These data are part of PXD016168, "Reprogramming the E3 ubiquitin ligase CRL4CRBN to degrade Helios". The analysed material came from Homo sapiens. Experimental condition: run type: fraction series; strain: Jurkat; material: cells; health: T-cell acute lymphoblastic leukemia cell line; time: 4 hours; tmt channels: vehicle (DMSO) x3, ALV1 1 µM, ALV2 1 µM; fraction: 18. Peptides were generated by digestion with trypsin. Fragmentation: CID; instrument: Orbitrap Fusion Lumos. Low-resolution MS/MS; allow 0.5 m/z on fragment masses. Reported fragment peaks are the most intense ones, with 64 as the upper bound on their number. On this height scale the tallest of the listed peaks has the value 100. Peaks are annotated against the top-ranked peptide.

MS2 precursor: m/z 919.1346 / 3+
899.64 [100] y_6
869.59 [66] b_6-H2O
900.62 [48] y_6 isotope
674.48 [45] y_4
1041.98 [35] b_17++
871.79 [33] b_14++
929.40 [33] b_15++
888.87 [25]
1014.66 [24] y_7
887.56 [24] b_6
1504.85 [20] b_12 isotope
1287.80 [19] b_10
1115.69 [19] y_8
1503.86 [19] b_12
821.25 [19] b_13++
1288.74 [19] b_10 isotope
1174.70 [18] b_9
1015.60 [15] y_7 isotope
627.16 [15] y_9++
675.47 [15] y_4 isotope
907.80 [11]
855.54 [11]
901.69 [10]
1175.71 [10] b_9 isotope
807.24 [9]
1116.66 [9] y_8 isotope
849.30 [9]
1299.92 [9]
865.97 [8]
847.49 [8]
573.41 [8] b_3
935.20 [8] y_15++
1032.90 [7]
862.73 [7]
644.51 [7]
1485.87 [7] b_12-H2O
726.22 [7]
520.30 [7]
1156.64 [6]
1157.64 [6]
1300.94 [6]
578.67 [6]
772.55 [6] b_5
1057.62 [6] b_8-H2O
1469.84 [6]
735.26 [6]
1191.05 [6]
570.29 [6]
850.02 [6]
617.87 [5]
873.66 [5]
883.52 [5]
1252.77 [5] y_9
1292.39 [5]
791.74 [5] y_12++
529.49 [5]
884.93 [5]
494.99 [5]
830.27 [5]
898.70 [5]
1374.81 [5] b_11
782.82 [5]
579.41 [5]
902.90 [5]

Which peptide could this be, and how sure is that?
(+229.16)-SQQAQDTSVISEHTDPQPSNK(+229.16)
Probability correct: 0.99